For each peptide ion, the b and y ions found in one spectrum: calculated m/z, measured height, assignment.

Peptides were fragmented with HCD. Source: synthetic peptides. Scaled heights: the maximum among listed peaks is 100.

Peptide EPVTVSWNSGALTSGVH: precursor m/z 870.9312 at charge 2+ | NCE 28
<pre>
156.08	33 [y1]
227.10	9 [b2]
255.15	3 [y2]
312.17	10 [y3]
326.17	6 [b3]
399.20	17 [y4]
427.22	13 [b4]
500.25	26 [y5]
526.29	10 [b5]
564.78	2 [y11(2+)]
608.29	2 [y12(2+)]
613.32	19 [b6]
657.83	1 [y13(2+)]
684.37	6 [y7]
708.35	3 [y14(2+)]
741.39	19 [y8]
757.88	1 [y15(2+)]
799.40	3 [b7]
806.41	4 [y16(2+)]
828.42	27 [y9]
913.44	1 [b8]
942.46	41 [y10]
1128.54	36 [y11]
1215.58	100 [y12]
1241.62	1 [b12]
1314.64	20 [y13]
1415.69	20 [y14]
1514.76	3 [y15]
</pre>

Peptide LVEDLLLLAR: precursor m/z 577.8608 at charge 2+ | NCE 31
<pre>
175.12	8 [y1]
213.16	37 [b2]
246.16	8 [y2]
342.20	11 [b3]
359.24	15 [y3]
457.23	8 [b4]
472.32	24 [y4]
521.32	1 [y9(2+)]
570.31	5 [b5]
585.41	25 [y5]
683.40	2 [b6]
698.49	15 [y6]
796.48	1 [b7]
813.52	30 [y7]
942.56	100 [y8]
1041.63	12 [y9]
</pre>

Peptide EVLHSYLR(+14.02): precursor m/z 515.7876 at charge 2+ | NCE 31
<pre>
189.13	13 [y1]
229.12	32 [b2]
302.22	7 [y2]
342.20	1 [b3]
345.19	91 [y5(2+)]
401.73	47 [y6(2+)]
451.27	13 [y7(2+)]
465.28	17 [y3]
479.26	6 [b4]
552.31	100 [y4]
566.29	2 [b5]
689.37	71 [y5]
802.46	38 [y6]
842.44	1 [b7]
</pre>

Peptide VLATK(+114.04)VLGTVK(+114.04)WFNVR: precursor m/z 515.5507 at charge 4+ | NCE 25
<pre>
175.12	14 [y1]
213.16	65 [b2]
274.19	9 [y2]
284.20	10 [b3]
363.73	7 [b6(2+)]
385.24	4 [b4]
388.23	32 [y3]
420.27	12 [b7(2+)]
482.26	54 [y6(2+)]
508.97	6 [b12(3+)]
531.80	27 [y7(2+)]
535.30	54 [y4]
558.99	8 [y12(3+)]
582.32	18 [y8(2+)]
592.67	14 [y13(3+)]
610.83	100 [y9(2+)]
616.35	95 [y14(3+)]
627.38	35 [b5]
654.04	26 [y15(3+)]
667.37	70 [y10(2+)]
721.38	92 [y5]
726.45	32 [b6]
837.98	17 [y12(2+)]
888.50	5 [y13(2+)]
963.52	24 [y6]
</pre>

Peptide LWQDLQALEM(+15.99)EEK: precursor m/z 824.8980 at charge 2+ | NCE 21
<pre>
147.11	15 [y1]
276.16	12 [y2]
300.17	93 [b2]
405.20	12 [y3]
428.23	42 [b3]
543.26	33 [b4]
552.23	28 [y4]
656.34	49 [b5]
675.32	97 [y11(2+)]
681.28	66 [y5]
768.36	40 [y12(2+)]
784.40	49 [b6]
794.36	54 [y6]
855.44	31 [b7]
865.40	100 [y7]
968.52	28 [b8]
993.46	78 [y8]
1097.56	12 [b9]
1106.54	26 [y9]
1221.57	57 [y10]
1244.60	6 [b10]
1349.63	60 [y11]
1373.64	5 [b11]
1502.68	7 [b12]
</pre>